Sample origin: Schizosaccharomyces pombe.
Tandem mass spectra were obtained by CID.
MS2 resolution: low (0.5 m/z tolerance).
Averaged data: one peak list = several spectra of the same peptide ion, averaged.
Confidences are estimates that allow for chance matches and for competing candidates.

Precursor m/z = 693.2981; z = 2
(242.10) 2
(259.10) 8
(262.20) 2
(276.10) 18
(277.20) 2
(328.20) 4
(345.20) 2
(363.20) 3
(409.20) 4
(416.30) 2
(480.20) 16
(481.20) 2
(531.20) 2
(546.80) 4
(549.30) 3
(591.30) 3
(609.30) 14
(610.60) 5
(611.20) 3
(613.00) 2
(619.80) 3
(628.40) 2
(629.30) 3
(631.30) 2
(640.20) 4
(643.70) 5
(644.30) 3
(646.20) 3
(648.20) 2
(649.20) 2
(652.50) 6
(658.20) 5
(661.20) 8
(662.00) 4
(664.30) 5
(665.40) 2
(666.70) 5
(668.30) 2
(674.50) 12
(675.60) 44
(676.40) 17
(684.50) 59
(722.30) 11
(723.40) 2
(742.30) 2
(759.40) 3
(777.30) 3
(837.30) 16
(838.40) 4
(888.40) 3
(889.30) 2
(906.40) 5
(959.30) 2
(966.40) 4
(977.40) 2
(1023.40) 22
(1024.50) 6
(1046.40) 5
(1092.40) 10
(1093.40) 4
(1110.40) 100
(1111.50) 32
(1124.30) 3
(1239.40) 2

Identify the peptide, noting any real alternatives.
FQSGEDLEAM(+15.99)DK [firm]

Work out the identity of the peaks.
m/z 262.20: y_2
m/z 409.20: y_3
m/z 480.20: y_4
m/z 609.30: y_5
m/z 722.30: y_6
m/z 837.30: y_7
m/z 966.40: y_8
m/z 1023.40: y_9
m/z 1110.40: y_10
m/z 619.80: y_11^2
m/z 276.10: b_2
m/z 363.20: b_3
m/z 549.30: b_5
m/z 664.30: b_6
m/z 777.30: b_7
m/z 906.40: b_8
m/z 977.40: b_9
m/z 1124.30: b_10
m/z 1239.40: b_11
m/z 591.30: y_5-H2O
m/z 1092.40: y_10-H2O
m/z 259.10: b_2-NH3
m/z 345.20: b_3-H2O
m/z 531.20: b_5-H2O
m/z 646.20: b_6-H2O
m/z 759.40: b_7-H2O
m/z 888.40: b_8-H2O
m/z 959.30: b_9-H2O
m/z 684.50: p-H2O^2
m/z 481.20: y_4 M+1
m/z 665.40: b_6 M+1
m/z 723.40: y_6 M+1
m/z 838.40: y_7 M+1
m/z 1024.50: y_9 M+1
m/z 1111.50: y_10 M+1

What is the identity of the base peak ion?
Ion y_10 is the peak at m/z 1110.40: the last 10 residues (SGEDLEAMDK), charge 1+.

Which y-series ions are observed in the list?
y2, y3, y4, y5, y6, y7, y8, y9, y10 and y11.

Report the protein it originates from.
Elongation factor 3 (tef3, O94489), residues 766 to 777.